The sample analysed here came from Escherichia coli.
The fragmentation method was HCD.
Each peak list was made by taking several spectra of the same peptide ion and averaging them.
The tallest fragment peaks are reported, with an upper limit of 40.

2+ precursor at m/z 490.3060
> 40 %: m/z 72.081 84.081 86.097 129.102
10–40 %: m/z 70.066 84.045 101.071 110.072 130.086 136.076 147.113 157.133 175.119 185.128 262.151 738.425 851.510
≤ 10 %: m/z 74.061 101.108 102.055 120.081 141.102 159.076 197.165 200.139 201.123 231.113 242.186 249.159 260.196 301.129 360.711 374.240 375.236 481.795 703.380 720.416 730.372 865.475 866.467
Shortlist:
1) KLGGHLNIK (99%)
Elemental formula: C44H78N14O11; Calculated mass: 978.5974 Da; Backbone bonds with an ion: 5 of 8; Protein match: Phosphotransferase RcsD (rcsD, P39838); Residues: 653-661; Protein's organism: Escherichia coli; Order not fixed by the main ion series: G3-L6
Annotation:
147.113  y1
260.196  y2
374.240  y3
738.425  y7
851.510  y8
242.186  b2
720.416  b7
360.711  b7^2
129.102  y1-18
130.086  y1-17
101.108  a1
481.795  p-17^2
84.081  immonium K-17
86.097  immonium L/I
110.072  immonium H